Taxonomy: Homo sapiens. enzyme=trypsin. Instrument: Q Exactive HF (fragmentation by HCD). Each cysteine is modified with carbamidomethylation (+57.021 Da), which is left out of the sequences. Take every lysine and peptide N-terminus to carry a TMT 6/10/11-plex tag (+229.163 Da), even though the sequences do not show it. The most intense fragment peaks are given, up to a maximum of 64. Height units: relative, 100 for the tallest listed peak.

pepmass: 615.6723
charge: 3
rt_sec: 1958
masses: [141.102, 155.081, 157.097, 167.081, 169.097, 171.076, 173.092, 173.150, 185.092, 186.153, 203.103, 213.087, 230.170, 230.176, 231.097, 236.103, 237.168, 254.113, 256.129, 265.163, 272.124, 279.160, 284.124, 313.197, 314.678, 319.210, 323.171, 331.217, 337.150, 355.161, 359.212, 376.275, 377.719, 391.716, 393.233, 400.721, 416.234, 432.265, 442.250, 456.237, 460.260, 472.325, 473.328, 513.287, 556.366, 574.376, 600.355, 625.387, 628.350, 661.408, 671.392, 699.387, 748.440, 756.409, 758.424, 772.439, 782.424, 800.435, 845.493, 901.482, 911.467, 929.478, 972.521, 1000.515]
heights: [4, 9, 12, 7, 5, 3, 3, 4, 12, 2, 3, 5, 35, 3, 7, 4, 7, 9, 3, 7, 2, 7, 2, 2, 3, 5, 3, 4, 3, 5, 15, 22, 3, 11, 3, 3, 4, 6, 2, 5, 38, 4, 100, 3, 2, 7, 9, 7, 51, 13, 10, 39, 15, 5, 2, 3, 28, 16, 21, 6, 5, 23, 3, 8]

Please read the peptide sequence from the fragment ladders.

A neutral mass of 1843.995 Da follows from the precursor at m/z 615.6723 with charge 3+.

Stepping through the y ions from the C-terminus, beginning from water plus a proton (19.018):
y1 376.275: +357.257 = K(+229.16)
y2 473.328: +97.053 = P
y3 574.376: +101.048 = T
y4 661.408: +87.032 = S
y5 748.440: +87.032 = S
y6 845.493: +97.053 = P
Whole peptide (MH+) minus the last y ion: 999.51 = a gap of unknown composition

b ions, from the N-terminus, starting at a proton (1.007):
b1 359.212: +358.205 = E with the terminal +229.16
b2 460.260: +101.048 = T
b4 628.350: +168.090 = perhaps A + P (order unknown)
b5 699.387: +71.037 = A
b6 800.435: +101.048 = T
b7 929.478: +129.043 = E
b8 1000.515: +71.037 = A

What the steps support is ET(168.090 Da)ATEAPSSTPK; they leave the rest open.

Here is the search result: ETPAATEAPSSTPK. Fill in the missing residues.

168.090: PA, 168.090 by calculation
Total: 1843.993 Da calculated, 1843.995 Da from the precursor.

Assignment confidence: 99%
Fragment matches: 141.102 (int PA-CO); 155.081 (int AT-H2O); 157.097 (int PS-CO); 167.081 (int PS-H2O); 169.097 (int PA); 173.092 (int AT); 185.092 (int PS); 203.103 (int TE-CO); 213.087 (int TE-H2O); 230.170 (tag ion); 231.097 (int TE); 237.168 (y2^2); 254.113 (int PSS-H2O); 256.129 (int APS); 272.124 (int PSS); 331.217 (a1); 359.212 (b1); 376.275 (y1); 432.265 (a2); 442.250 (b2-H2O); 460.260 (b2); 473.328 (y2); 556.366 (y3-H2O); 574.376 (y3); 600.355 (a4); 628.350 (b4); 661.408 (y4); 671.392 (a5); 699.387 (b5); 748.440 (y5); 772.439 (a6); 782.424 (b6-H2O); 800.435 (b6); 845.493 (y6); 901.482 (a7); 911.467 (b7-H2O); 929.478 (b7); 972.521 (a8); 1000.515 (b8)